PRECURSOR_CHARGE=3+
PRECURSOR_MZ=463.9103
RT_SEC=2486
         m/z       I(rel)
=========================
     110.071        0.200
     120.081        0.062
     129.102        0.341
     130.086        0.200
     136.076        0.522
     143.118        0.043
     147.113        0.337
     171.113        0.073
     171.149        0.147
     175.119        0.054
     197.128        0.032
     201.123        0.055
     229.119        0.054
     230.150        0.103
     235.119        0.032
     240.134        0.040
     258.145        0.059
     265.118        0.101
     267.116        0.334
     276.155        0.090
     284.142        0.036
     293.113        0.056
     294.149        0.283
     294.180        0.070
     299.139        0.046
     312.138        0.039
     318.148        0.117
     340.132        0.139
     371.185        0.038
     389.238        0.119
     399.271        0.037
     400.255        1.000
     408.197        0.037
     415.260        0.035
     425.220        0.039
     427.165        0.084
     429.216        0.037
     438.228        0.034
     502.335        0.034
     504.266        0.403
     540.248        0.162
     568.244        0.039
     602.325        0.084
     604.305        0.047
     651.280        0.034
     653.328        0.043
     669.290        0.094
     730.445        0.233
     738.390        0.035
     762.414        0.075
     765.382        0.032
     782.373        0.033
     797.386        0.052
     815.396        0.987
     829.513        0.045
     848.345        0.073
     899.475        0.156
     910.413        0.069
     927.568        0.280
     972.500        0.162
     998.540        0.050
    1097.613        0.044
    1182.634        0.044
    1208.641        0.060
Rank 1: YEVVHHTTYLK (0.99)
Modifications: none; Elemental formula: C65H96N16O18; Monoisotopic mass: 1388.7089 Da; Share of listed intensity explained: 25%; Bonds covered: 5 of 10; Measured neutral mass: 1388.709 Da; Order not fixed by the main ion series: Y1-E2, H6-L10
Marked peaks: Y immonium at 136.076, y1-H2O at 129.102, y1 at 147.113, H immonium at 110.071, y1-NH3 at 130.086, y7 at 899.475, a2 at 265.118, y6 at 762.414, y10-H2O at 1208.641, b2 at 293.113, y8 at 998.540, y9 at 1097.613

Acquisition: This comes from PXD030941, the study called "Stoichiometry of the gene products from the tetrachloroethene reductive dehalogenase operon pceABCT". Protein cleavage by trypsin. Source instrument: Orbitrap Exploris 480.